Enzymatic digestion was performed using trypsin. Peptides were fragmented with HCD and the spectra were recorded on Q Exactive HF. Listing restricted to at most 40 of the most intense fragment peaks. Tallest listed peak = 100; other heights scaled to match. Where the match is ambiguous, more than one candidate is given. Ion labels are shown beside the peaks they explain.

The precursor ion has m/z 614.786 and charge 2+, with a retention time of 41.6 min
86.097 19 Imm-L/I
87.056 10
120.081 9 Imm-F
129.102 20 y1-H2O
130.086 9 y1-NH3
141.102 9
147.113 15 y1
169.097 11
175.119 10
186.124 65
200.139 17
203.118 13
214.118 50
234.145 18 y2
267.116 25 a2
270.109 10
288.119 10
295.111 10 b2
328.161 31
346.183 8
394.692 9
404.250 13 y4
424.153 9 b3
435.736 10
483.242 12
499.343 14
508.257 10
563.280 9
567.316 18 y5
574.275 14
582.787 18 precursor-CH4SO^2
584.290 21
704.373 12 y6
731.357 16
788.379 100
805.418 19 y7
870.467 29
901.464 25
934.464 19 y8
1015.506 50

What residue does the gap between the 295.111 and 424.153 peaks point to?
A difference of 129.042 is observed; it matches glutamate (E), residue mass 129.043.

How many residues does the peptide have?
It has 10 residues.

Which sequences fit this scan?
M[Oxidation]FETHYGLSK (prob. 0.99)
Probably mixed in: NVNIGFTHNGR/2 at m/z 614.81, with 175.12 = y1 | 214.12 = b2 | 328.16 = b3 | 346.18 = y3 | 483.24 = y4 | 584.29 = y5 | 731.36 = y6 | 788.38 = y7 | 901.46 = y8 | 1015.51 = y9